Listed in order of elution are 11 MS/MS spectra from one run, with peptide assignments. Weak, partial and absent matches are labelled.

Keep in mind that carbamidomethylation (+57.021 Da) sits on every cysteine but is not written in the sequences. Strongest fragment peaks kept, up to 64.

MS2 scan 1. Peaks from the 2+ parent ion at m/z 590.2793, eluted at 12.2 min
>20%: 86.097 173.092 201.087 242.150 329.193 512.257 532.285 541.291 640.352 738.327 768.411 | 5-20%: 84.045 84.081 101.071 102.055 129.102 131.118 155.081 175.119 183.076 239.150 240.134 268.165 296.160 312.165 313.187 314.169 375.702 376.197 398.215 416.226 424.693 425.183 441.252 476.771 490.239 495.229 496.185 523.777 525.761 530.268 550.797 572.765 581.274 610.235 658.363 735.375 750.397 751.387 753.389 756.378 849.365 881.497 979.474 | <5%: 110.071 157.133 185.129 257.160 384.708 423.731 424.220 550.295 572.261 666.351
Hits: {"EALQKNS[Phospho]PGR": "98%"}
Interpreted peaks: y1+ at 175.12, y3+ at 329.19, y4+ at 496.19, y5+ at 610.24, y6+ at 738.33, y8+ at 979.47, y8++ at 490.24, y9++ at 525.76, b2+ at 201.09, b3+ at 314.17, y3-NH3+ at 312.17, y4-H3PO4+ at 398.22, y5-H3PO4+ at 512.26, y6-H3PO4+ at 640.35, y7-H3PO4+ at 768.41, y7-NH3+ at 849.37, y7-H3PO4++ at 384.71, y7-H2O++ at 424.69, y7-NH3++ at 425.18, y8-H3PO4+ at 881.50, y8-H3PO4++ at 441.25, y9-H3PO4++ at 476.77, b2-H2O+ at 183.08, b3-H2O+ at 296.16, b4-H2O+ at 424.22, b6-H2O+ at 666.35, b7-H3PO4+ at 753.39, a1+ at 102.06, a2+ at 173.09, prec-H3PO4++ at 541.29, prec-H2O++ at 581.27, internal PG at 155.08, internal AL-CO at 157.13, internal AL at 185.13, internal LQ at 242.15, internal QK at 257.16, internal ALQ at 313.19, imm. E-H2O at 84.05, imm. K-NH3 at 84.08, imm. L/I at 86.10, imm. Q at 101.07

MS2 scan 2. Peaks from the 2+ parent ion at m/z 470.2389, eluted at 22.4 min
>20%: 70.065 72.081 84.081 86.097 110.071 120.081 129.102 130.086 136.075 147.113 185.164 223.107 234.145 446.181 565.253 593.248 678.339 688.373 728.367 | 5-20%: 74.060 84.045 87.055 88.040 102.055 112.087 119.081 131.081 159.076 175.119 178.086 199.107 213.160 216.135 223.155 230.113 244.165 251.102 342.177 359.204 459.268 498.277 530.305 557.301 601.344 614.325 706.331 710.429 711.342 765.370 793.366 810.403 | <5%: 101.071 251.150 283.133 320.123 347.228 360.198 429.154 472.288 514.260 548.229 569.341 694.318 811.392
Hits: {"SYSAAVANR at M+1": "90%"}
Interpreted peaks: y1+ at 175.12, y3+ at 360.20, y4+ at 459.27, y5+ at 530.31, y6+ at 601.34, y7+ at 688.37, b2+ at 251.10, b3-H2O+ at 320.12, a2+ at 223.11, imm. V at 72.08, imm. N at 87.06, imm. R-NH3 at 112.09, imm. Y at 136.08

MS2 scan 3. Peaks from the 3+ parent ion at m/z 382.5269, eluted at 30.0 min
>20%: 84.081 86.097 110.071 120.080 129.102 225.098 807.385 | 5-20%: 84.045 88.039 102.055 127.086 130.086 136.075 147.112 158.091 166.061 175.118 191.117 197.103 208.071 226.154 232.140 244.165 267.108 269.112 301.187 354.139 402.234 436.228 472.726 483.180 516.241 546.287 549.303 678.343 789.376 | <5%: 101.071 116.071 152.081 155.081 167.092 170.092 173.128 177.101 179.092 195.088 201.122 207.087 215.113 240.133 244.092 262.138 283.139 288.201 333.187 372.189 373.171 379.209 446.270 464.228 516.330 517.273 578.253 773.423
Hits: {"ISHEEFTGPK at M+1": "99%"}
Interpreted peaks: y1+ at 147.11, y2+ at 244.17, y3+ at 301.19, y4+ at 402.23, y5+ at 549.30, y6+ at 678.34, y7+ at 807.39, y8++ at 472.73, y9++ at 516.24, b2+ at 201.12, y1-H2O+ at 129.10, y1-NH3+ at 130.09, y2-H2O+ at 226.15, y7-H2O+ at 789.38, b5-H2O+ at 578.25, a2+ at 173.13, internal GP-CO at 127.09, internal GP at 155.08, internal SH-CO at 197.10, internal SH-H2O at 207.09, internal SH at 225.10, internal HE at 267.11, internal SHE at 354.14, internal SHEE at 483.18, imm. E-H2O at 84.05, imm. K-NH3 at 84.08, imm. L/I at 86.10, imm. E at 102.06, imm. H at 110.07, imm. F at 120.08

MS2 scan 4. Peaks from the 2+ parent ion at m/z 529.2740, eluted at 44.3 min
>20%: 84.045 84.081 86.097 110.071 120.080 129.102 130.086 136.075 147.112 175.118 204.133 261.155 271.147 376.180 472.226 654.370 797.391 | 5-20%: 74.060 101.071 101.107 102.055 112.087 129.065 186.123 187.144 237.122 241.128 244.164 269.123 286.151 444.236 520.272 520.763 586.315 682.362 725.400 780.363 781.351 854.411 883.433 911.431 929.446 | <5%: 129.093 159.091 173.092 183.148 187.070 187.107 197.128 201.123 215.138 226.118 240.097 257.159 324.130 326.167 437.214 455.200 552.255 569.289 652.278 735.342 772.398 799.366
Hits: {"REWPIN[Deamidated]GGK": "99%"}
Interpreted peaks: y1+ at 147.11, y2+ at 204.13, y3+ at 261.16, y4+ at 376.18, y6+ at 586.32, y7+ at 772.40, b2+ at 286.15, b3+ at 472.23, b5+ at 682.36, b6+ at 797.39, b7+ at 854.41, b8+ at 911.43, y1-H2O+ at 129.10, y1-NH3+ at 130.09, y2-H2O+ at 186.12, y2-NH3+ at 187.11, y8-H2O+ at 883.43, b2-NH3+ at 269.12, b3-NH3+ at 455.20, b4-NH3+ at 552.26, b6-NH3+ at 780.36, a3+ at 444.24, a5+ at 654.37, prec-H2O++ at 520.27, prec-NH3++ at 520.76, internal PIN[Deamidated] at 326.17, imm. E-H2O at 84.05, imm. K-NH3 at 84.08, imm. L/I at 86.10, imm. K at 101.11, imm. E at 102.06, imm. R-NH3 at 112.09, imm. W at 159.09

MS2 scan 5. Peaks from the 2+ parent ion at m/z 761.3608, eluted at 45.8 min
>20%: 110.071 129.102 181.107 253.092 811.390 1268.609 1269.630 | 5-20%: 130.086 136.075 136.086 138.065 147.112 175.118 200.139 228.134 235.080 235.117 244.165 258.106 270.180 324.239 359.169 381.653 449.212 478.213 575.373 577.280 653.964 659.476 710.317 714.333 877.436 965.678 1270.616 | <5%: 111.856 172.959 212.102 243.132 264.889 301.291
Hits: {"HDPNFVPHVDSEK at M+1": "99%"}
Interpreted peaks: y1+ at 147.11, y4+ at 478.21, y5+ at 577.28, y6+ at 714.33, y7+ at 811.39, y11+ at 1268.61, b2+ at 253.09, b6+ at 710.32, y1-H2O+ at 129.10, y1-NH3+ at 130.09, b2-H2O+ at 235.08, internal PN at 212.10, internal PH at 235.12, internal PNF at 359.17, internal PHVD at 449.21, imm. H at 110.07

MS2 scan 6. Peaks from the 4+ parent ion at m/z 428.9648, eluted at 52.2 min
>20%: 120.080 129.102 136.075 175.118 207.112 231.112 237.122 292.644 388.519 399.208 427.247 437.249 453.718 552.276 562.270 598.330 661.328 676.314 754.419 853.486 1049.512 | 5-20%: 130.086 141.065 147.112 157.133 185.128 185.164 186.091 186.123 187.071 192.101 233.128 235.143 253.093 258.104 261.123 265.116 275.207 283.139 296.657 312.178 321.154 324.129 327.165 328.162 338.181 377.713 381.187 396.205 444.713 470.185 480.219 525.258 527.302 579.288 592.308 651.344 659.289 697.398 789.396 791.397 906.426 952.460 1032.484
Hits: {"TYVN[Deamidated]GKPYINYSHR": "90%"}
Interpreted peaks: y1+ at 175.12, y2+ at 312.18, y3+ at 399.21, y4+ at 562.27, y5+ at 676.31, y6+ at 789.40, y7+ at 952.46, y8+ at 1049.51, y8++ at 525.26, b2+ at 265.12, y5-NH3+ at 659.29, y8-NH3+ at 1032.48, b8-H2O+ at 906.43, b8-H2O++ at 453.72, a2+ at 237.12, imm. Y at 136.08

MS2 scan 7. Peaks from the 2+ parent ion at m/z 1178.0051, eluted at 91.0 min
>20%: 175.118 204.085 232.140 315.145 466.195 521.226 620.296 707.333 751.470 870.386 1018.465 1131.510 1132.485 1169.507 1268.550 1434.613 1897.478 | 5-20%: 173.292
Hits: {"WQADDLENNHNFYSVSSDGR at M+1": "75%", "WQADDLENN[Deamidated]HNFYSVSSDGR": "10%"}
Interpreted peaks, taking the likeliest candidate: y1+ at 175.12, y2+ at 232.14, y5+ at 521.23, y6+ at 620.30, y7+ at 707.33, y8+ at 870.39, y10+ at 1131.51, y11+ at 1268.55, b2+ at 315.15

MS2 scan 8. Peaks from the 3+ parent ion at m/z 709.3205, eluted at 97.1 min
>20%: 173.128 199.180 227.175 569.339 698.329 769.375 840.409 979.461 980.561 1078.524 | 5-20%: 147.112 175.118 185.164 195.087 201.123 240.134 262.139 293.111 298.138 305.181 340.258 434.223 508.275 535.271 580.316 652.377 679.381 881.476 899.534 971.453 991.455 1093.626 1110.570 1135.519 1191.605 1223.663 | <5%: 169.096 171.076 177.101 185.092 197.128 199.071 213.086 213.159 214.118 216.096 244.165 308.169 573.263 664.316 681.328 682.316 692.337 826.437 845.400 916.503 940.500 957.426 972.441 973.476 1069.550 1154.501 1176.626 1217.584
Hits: {"VNAQSQAYEYMAAYTESAK at M+1": "98%"}
Interpreted peaks: y1+ at 147.11, y3+ at 305.18, y4+ at 434.22, y5+ at 535.27, y6+ at 698.33, y7+ at 769.38, y8+ at 840.41, y9+ at 971.45, b2+ at 214.12, b9+ at 991.46, b10+ at 1154.50, y2-NH3+ at 201.12, b7-H2O+ at 681.33, b7-NH3+ at 682.32

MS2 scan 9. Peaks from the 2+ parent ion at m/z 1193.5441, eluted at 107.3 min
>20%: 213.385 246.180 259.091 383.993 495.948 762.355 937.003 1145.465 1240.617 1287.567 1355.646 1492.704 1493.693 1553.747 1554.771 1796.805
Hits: {"TSWGSTCLHDAANYGFEEIVK at M+1": "90%"}
Interpreted peaks: y2+ at 246.18, y11+ at 1240.62, y12+ at 1355.65, y13+ at 1492.70, b10+ at 1145.47, internal EE at 259.09

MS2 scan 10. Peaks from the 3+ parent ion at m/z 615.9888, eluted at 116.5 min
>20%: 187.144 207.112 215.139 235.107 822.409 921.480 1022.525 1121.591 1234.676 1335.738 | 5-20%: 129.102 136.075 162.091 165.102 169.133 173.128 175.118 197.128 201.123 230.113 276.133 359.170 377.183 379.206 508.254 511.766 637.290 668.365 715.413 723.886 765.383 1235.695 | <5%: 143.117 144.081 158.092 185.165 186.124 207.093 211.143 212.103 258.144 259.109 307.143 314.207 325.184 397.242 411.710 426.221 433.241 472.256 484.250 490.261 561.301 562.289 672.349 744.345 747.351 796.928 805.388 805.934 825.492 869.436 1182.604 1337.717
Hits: {"SFFQTLVTVGKEEGFR at M+1": "99%"}
Interpreted peaks: y1+ at 175.12, y3+ at 379.21, y4+ at 508.25, y5+ at 637.29, y6+ at 765.38, y7+ at 822.41, y7++ at 411.71, y8+ at 921.48, y9+ at 1022.53, y9++ at 511.77, y10+ at 1121.59, y10++ at 561.30, y11+ at 1234.68, y12+ at 1335.74, y12++ at 668.37, y14++ at 805.93, b2+ at 235.11, b12+ at 1337.72, y1-NH3+ at 158.09, y7-NH3+ at 805.39, y13-NH3++ at 723.89, y14-H2O++ at 796.93, a2+ at 207.11, internal VT-CO at 173.13, internal GK at 186.12, internal TL-CO at 187.14, internal TL-H2O at 197.13, internal VT at 201.12, internal QT-H2O at 212.10, internal TL at 215.14, internal QT at 230.11, internal KE at 258.14, internal FQ at 276.13, internal TLV at 314.21, internal FQT-H2O at 359.17, internal FQT at 377.18

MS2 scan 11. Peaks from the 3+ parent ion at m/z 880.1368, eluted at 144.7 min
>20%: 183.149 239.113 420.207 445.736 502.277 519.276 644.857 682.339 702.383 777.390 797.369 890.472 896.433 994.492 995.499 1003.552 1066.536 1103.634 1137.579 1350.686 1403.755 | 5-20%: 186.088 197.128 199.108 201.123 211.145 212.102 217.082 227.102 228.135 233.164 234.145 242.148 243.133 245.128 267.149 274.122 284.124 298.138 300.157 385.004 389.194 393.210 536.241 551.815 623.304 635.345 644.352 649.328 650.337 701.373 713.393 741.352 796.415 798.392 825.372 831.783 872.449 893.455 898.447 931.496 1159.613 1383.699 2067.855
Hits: {"HTPELAQLIVNAGGVAAVVDYVGESK at M+1": "98%"}
Interpreted peaks: y2+ at 234.15, y4+ at 420.21, y5+ at 519.28, y6+ at 682.34, y7+ at 797.37, y8+ at 896.43, y9+ at 995.50, y10+ at 1066.54, y11+ at 1137.58, y14+ at 1350.69, b2+ at 239.11, b6+ at 649.33, b7+ at 777.39, b7++ at 389.19, b8+ at 890.47, b8++ at 445.74, b9+ at 1003.55, b9++ at 502.28, b10++ at 551.82, b12++ at 644.35, b14++ at 701.37, b8-H2O+ at 872.45, b12-H2O++ at 635.35, internal NA at 186.09, internal TP at 199.11, internal ES at 217.08, internal PE at 227.10, internal GVA at 228.14, internal QL at 242.15, internal EL at 243.13, b12++ M+1 at 644.86, b6+ M+1 at 650.34

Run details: Sampled organism(s): Mytilus edulis. Sample conditions: material: digestive gland mitochondria; extract: phosphoprotein enrichment; treatment: normoxic control. Enzyme used for proteolysis: trypsin. The mass spectrometer was Q Exactive.